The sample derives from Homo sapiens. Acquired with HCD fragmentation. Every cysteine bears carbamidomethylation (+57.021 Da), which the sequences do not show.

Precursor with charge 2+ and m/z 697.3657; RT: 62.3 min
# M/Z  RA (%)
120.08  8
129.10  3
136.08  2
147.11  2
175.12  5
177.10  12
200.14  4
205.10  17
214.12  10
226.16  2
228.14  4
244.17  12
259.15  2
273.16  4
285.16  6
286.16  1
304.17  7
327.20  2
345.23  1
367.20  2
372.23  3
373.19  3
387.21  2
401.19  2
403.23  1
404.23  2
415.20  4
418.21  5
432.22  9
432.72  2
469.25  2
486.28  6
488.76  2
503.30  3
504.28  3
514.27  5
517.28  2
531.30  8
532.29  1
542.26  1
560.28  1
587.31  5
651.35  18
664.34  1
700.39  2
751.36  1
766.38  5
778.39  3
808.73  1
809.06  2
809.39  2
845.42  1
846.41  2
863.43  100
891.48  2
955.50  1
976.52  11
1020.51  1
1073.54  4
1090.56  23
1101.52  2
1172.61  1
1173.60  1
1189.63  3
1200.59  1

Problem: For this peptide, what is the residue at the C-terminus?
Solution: Arginine, written R.

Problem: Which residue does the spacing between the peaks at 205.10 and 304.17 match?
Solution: The gap is 99.07, which matches valine (V), residue mass 99.07.

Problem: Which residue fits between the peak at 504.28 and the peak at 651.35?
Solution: The gap equals 147.07 and corresponds to phenylalanine (F), which has a residue mass of 147.07.

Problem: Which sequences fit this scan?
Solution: GFVNLPDFTVER (very strong)

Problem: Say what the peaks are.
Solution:
* 120.08 = imm(F)
* 175.12 = y1
* 177.10 = a2
* 200.14 = internal NL-CO
* 205.10 = b2
* 214.12 = internal VN
* 228.14 = internal NL
* 286.16 = b3-H2O
* 304.17 = b3
* 327.20 = internal VNL
* 401.19 = b4-NH3
* 403.23 = y3
* 418.21 = b4
* 432.22 = y7^2
* 486.28 = y4-H2O
* 488.76 = y8^2
* 503.30 = a5
* 504.28 = y4
* 514.27 = b5-NH3
* 531.30 = b5
* 560.28 = internal PDFTV
* 651.35 = y5
* 766.38 = y6
* 845.42 = y7-H2O
* 846.41 = y7-NH3
* 863.43 = y7
* 976.52 = y8
* 1073.54 = b10-NH3
* 1090.56 = b10
* 1172.61 = y10-NH3
* 1189.63 = y10

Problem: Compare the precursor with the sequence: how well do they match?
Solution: Referenced to the computed m/z of 697.3592, the error is +9.4 ppm.